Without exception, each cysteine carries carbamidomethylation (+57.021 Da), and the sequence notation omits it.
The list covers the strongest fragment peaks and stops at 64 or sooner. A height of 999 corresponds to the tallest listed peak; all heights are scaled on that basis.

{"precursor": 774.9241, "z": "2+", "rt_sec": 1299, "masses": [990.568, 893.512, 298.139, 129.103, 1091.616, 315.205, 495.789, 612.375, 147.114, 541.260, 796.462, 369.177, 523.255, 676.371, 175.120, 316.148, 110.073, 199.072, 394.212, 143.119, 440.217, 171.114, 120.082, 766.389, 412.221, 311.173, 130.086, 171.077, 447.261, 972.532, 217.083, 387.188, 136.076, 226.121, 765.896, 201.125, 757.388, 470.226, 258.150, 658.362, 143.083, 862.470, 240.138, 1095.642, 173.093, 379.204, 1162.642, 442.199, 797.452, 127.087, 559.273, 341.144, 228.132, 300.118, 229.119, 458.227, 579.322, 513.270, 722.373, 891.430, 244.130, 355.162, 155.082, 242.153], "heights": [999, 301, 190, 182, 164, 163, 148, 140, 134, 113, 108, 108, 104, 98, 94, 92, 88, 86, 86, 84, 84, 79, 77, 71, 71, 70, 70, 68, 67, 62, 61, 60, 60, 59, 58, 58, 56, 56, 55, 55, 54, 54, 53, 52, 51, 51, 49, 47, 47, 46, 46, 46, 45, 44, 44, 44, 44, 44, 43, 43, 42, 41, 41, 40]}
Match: ESVAATPPPSPSLPAK
Est. probability: 99%
Modifications: none
Chemical formula: C69H113N17O23
Calculated mass: 1547.8195 Da
Matched intensity: 67%
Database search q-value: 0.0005
Source protein: Low-density lipoprotein receptor-related protein 2 (LRP2, P98164)
Organism: Homo sapiens
Fragment assignments: {"y10": 990.568, "y9": 893.512, "b3-H2O": 298.139, "y1-H2O": 129.103, "y11": 1091.616, "y3": 315.205, "y10²⁺": 495.789, "y6": 612.375, "y1": 147.114, "b6-H2O": 541.260, "y8": 796.462, "b4-H2O": 369.177, "b3": 316.148, "b2-H2O": 199.072, "int(VA-CO)": 143.119, "b5-H2O": 440.217, "int(VA)": 171.114, "y1-NH3": 130.086, "y9²⁺": 447.261, "b2": 217.083, "b4": 387.188, "int(AAT-H2O)": 226.121, "y2-NH3": 201.125, "y14-NH3²⁺": 658.362, "int(AA)": 143.083, "int(AT)": 173.093, "y12": 1162.642, "b6": 559.273, "b5": 458.227, "int(AAT)": 244.130, "int(AT-H2O)": 155.082, "int(VAA)": 242.153}

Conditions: Taxon: Homo sapiens. Sample conditions: material: kidney biopsy, formalin-fixed paraffin-embedded; clinical group: focal segmental glomerulosclerosis (children). Cleaved with trypsin. The measurements used Q Exactive HF as the mass spectrometer and HCD for fragmentation.